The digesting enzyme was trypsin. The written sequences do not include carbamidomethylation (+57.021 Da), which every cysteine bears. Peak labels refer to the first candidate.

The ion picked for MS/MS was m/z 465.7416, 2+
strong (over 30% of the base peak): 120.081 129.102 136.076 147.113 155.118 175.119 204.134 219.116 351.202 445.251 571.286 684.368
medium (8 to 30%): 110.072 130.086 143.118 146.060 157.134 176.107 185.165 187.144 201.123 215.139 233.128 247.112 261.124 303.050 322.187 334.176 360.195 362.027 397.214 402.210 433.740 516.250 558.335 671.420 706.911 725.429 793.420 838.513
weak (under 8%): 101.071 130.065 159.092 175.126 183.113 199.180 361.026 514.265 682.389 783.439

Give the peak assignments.
| m/z | ion |
|---|---|
| 120.081 | imm F |
| 129.102 | y1-H2O |
| 130.086 | y1-NH3 |
| 136.076 | imm Y |
| 147.113 | y1 |
| 183.113 | b2-CH4SO |
| 204.134 | y2 |
| 219.116 | a2 |
| 247.112 | b2 |
| 334.176 | y3-NH3 |
| 351.202 | y3 |
| 360.195 | b3 |
| 433.740 | p-CH4SO²⁺ |
| 514.265 | y4 |
| 571.286 | y5 |
| 684.368 | y6 |
| 783.439 | y7 |

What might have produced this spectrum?
1) M[Oxidation]VLGYFGK (0.99)